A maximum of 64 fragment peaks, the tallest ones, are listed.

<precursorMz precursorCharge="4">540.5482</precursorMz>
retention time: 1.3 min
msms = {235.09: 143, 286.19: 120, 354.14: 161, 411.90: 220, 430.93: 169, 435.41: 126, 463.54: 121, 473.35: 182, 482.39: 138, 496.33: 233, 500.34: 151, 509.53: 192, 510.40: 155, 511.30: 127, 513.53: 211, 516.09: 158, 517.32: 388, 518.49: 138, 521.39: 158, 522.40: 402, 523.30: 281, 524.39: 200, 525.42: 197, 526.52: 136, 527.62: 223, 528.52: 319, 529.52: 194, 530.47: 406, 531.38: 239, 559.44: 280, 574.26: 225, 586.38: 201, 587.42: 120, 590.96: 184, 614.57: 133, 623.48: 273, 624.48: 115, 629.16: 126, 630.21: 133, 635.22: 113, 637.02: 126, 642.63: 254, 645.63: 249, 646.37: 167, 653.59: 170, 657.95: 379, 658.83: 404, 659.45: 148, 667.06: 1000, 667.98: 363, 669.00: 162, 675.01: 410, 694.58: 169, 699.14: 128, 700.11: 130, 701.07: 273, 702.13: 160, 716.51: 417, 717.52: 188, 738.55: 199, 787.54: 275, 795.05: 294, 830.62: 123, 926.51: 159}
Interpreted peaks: 473.35 is y4, 586.38 is y5 +L, 926.51 is y8 +GPW, 528.52 is y9^2+ +E, 653.59 is y11^2+ +HL, 738.55 is y13^2+ +GL, 795.05 is y14^2+ +L, 530.47 is y14^3+, 830.62 is y15^2+ +A, 675.01 is y18^3+ +PHQ, 235.09 is b2 +HP, 500.34 is b4 +HQ, 286.19 is b5^2+ +A, 496.33 is b9^2+, 694.58 is b13^2+, 787.54 is b14^2+ +W, 354.14 is b3-H2O
Best hit: HPHQALGLHLEGPWLNLVK
Estimated confidence: 99%
Formula: C101H155N29O24
Share of listed intensity explained: 26%
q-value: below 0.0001
Measured neutral mass: 2158.164 Da
Residues whose order the peaks leave open: H3-Q4, G7-L8, G12-P13, N16-K19

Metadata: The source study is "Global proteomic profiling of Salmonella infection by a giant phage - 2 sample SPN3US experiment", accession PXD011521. The digestion used trypsin. Instrument of acquisition: LTQ Orbitrap Velos. Fragment masses are of low resolution, good to about 0.5 m/z.